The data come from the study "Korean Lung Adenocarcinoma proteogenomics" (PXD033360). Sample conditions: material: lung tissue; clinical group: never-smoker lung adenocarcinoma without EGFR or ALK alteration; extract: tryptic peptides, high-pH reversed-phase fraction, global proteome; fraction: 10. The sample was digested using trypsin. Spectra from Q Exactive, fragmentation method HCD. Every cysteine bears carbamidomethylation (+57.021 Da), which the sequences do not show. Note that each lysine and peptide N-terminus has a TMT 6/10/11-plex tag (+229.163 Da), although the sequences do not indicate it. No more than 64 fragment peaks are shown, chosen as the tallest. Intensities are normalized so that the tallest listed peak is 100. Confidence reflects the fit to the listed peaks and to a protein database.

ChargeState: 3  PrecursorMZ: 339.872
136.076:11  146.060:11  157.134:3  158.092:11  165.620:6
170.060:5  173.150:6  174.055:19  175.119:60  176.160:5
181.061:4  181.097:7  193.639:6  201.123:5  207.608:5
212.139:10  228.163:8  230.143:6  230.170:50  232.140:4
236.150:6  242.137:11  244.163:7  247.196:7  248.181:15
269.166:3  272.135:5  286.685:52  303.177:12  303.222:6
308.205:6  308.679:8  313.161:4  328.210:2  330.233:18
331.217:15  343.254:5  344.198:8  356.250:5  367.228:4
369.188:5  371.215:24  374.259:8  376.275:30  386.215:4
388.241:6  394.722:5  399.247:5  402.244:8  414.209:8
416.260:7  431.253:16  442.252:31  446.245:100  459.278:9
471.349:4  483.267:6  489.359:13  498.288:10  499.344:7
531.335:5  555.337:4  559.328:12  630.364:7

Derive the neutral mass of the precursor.
Neutral mass: 1016.594 Da; formula: (m/z − 1.00728) × 3.

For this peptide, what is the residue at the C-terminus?
R, that is, arginine.

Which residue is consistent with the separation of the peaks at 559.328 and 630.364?
Measured gap 71.036 versus residue mass 71.037: a match to alanine (A).

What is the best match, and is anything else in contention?
TDLAGRR
Estimated confidence: 0.99

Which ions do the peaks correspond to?
  158.092 y1-NH3
  175.119 y1
  230.143 y4²⁺
  230.170 intact tag
  286.685 y5²⁺
  303.222 a1
  331.217 b1
  344.198 y6²⁺
  371.215 y3-NH3
  388.241 y3
  442.252 y4-NH3
  446.245 b2
  459.278 y4
  531.335 a3
  555.337 y5-NH3
  559.328 b3
  630.364 b4

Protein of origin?
Intraflagellar transport protein 27 homolog (IFT27, Q9BW83), residues 125 to 131.

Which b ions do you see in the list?
b1, b2, b3 and b4.

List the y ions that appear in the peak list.
y1, y3, y4, y5 and y6.